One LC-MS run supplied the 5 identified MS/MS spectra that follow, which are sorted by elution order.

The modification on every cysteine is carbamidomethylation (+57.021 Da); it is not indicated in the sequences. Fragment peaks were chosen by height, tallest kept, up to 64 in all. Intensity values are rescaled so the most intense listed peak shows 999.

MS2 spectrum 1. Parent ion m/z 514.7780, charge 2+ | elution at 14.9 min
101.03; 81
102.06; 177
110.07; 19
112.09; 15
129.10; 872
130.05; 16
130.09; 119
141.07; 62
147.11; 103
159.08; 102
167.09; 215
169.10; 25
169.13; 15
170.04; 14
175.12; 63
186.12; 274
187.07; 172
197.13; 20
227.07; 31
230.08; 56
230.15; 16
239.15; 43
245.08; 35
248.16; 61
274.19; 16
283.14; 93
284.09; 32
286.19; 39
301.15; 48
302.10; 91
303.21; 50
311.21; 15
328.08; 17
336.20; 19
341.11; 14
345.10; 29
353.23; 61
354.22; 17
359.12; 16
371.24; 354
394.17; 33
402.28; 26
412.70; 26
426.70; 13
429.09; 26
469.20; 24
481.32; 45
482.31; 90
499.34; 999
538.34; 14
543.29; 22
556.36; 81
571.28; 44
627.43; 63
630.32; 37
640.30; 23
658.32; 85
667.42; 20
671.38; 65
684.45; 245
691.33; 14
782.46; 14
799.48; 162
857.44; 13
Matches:
1. [Carbamyl]-GEDGKPVRK | 0.99
Fragment annotation:
499.34  y4
129.10  y1-H2O
684.45  y6
102.06  E immonium
799.48  y7
130.09  y1-NH3
147.11  y1
302.10  int. EDG
482.31  y4-NH3
101.03  b1
627.43  y5
353.23  int. PVR
230.08  b2
303.21  y2
301.15  int. DGK
481.32  y4-H2O
286.19  y2-NH3
284.09  int. EDG-H2O
345.10  b3
402.28  y3
667.42  y6-NH3
112.09  R-NH3 immonium
782.46  y7-NH3

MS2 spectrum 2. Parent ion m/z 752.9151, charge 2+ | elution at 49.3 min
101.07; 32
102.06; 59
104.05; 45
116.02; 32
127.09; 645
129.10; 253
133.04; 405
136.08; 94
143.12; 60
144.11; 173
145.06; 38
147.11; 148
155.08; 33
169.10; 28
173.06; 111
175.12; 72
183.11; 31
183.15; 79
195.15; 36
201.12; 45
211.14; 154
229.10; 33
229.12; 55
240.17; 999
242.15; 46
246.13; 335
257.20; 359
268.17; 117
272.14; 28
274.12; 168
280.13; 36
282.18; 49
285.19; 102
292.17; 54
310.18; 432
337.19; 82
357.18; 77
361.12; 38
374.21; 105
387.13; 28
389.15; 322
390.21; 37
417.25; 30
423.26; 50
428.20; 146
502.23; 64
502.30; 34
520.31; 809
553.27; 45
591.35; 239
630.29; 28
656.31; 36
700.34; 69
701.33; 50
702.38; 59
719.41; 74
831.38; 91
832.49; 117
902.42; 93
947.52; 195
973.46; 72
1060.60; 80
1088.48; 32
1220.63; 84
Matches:
1. [Carbamyl]-KICLDLQAPLYK | 0.99
Fragment annotation:
520.31  y4
310.18  y2
133.04  C(cam) immonium
257.20  a2
389.15  int. CLD
129.10  y1-H2O
591.35  y5
947.52  y8
144.11  a1
147.11  y1
428.20  b3-NH3
268.17  b2-NH3
832.49  y7
374.21  int. PLY
285.19  b2
136.08  Y immonium
1220.63  y10
1060.60  y9
357.18  int. DLQ
719.41  y6
502.23  int. ICLD
702.38  y6-NH3
292.17  y2-H2O
423.26  y3
282.18  int. APL
656.31  b5-NH3
502.30  y4-H2O
101.07  Q immonium

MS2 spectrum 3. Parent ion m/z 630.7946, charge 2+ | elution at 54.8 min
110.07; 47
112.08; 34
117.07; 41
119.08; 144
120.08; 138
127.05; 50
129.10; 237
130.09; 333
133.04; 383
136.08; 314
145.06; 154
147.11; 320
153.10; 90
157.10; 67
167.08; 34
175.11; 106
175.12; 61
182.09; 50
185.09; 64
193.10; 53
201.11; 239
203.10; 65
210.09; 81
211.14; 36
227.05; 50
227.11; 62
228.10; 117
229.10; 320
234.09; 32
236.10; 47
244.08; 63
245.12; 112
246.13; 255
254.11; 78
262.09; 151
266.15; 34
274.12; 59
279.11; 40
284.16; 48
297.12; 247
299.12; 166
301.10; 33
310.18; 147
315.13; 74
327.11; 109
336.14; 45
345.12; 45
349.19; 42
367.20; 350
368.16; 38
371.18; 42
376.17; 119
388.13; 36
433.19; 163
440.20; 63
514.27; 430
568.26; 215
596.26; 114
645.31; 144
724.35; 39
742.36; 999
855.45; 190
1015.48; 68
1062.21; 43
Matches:
1. [Carbamyl]-TTCLPMFGYK | 0.99
Fragment annotation:
742.36  y6
514.27  y4
133.04  C(cam) immonium
367.20  y3
130.09  y1-NH3
147.11  y1
229.10  int. PM
136.08  Y immonium
246.13  int. CL-CO
201.11  int. PM-CO
129.10  y1-H2O
855.45  y7
433.19  int. PMFG
145.06  b1
262.09  int. TC
310.18  y2
645.31  y5
120.08  F immonium
376.17  int. PMF
228.10  b2-H2O
596.26  int. PMFGY
1015.48  y8
244.08  int. TC-H2O
274.12  int. CL
336.14  int. MFG
349.19  y3-H2O
371.18  int. CLP
117.07  a1
368.16  int. FGY
211.14  int. LP
388.13  b3-H2O
234.09  int. TC-CO

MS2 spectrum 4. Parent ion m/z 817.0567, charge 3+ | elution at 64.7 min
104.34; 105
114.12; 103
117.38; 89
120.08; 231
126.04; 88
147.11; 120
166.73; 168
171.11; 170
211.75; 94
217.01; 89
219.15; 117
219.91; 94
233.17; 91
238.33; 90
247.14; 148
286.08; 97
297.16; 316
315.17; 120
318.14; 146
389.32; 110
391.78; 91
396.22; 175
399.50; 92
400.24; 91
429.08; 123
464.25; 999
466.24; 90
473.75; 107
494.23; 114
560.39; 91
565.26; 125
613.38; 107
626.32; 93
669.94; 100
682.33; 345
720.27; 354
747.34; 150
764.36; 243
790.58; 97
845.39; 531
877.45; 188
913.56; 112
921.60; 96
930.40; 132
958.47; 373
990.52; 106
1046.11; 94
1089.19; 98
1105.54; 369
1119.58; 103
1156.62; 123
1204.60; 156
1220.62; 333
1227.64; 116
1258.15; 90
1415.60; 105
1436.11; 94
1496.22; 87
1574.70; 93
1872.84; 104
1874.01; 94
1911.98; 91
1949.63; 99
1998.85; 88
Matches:
1. [Carbamyl]-HTHEGDPLESVVFIYSMPGYK | 0.90
Fragment annotation:
464.25  y4
845.39  y7
958.47  y8
1105.54  y9
720.27  b6
682.33  y6
120.08  F immonium
1204.60  y10
318.14  int. PGY
930.40  b8
147.11  y1

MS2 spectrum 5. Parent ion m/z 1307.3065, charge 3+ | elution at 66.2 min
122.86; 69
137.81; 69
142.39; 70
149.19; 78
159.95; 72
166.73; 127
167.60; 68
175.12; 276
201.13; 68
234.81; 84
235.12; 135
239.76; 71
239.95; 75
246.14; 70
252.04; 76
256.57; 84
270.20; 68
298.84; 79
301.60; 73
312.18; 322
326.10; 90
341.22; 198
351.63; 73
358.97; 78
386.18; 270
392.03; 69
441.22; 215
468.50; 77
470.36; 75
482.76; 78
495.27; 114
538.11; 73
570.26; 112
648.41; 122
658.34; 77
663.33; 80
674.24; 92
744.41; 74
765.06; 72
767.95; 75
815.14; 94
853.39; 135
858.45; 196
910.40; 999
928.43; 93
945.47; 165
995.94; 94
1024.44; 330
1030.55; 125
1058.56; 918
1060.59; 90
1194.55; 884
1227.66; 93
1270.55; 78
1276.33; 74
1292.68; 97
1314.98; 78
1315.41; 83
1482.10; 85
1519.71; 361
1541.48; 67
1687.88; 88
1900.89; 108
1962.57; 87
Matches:
1. [Carbamyl]-EGRPVYISLPHFLYASPDVSEPIDGLNPNEEEHR | 0.90
Fragment annotation:
910.40  y7
1058.56  b9
1194.55  y10
1519.71  y13
1024.44  y8
312.18  y2
175.12  y1
386.18  b3
441.22  y3
858.45  b7
945.47  b8
235.12  int. PH
495.27  int. LPHF
570.26  y4
1292.68  b11
658.34  int. PHFLY

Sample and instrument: The sample comes from Homo sapiens. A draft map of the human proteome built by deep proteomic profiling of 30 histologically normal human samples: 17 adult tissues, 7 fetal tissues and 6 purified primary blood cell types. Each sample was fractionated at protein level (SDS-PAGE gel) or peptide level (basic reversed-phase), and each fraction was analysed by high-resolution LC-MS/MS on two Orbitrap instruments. Recorded for this sample: clinical group: histologically normal; time: adult; material: platelets; extract: basic reversed-phase peptide fractionation; method: basic reversed-phase fractionation, LTQ Orbitrap Velos; fraction: 16. Digestion protease: trypsin. Precursors were fragmented using HCD.